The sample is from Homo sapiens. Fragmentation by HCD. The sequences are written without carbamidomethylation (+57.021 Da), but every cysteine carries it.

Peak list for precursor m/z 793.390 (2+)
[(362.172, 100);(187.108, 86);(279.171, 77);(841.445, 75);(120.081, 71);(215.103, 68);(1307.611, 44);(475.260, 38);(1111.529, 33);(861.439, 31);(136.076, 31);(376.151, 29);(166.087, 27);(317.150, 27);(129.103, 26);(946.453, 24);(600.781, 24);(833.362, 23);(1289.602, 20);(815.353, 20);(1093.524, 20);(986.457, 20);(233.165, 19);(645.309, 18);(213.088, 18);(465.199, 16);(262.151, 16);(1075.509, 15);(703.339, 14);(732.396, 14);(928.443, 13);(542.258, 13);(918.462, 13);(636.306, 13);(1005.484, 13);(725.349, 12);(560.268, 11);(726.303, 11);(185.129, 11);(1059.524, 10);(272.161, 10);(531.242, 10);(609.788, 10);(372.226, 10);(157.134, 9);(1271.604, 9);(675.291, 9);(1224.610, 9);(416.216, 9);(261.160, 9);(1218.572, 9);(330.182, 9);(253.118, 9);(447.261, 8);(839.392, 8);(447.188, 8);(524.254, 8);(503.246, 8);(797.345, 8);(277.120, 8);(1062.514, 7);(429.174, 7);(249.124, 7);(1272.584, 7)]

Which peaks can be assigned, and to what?
120.081,immonium F
157.134,int AL-CO
166.087,y1
185.129,int AL
187.108,a2
215.103,b2
261.160,y2-H2O
272.161,int SAL
279.171,y2
362.172,b3
447.261,a4
475.260,b4
503.246,b9++
609.788,b12-H2O++
645.309,b13-H2O++
725.349,y8
732.396,b6
861.439,b7
918.462,b8
1005.484,b9
1062.514,b10
1093.524,y11-H2O
1111.529,y11
1218.572,b12-H2O
1224.610,y12
1289.602,b13-H2O
1307.611,b13

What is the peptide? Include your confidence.
DVFIKEEGSGSSALF
ID confidence: 99%

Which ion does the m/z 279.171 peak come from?
The peak at m/z 279.171 is assigned to y2, which represents the last 2 residues (LF), charge 1+.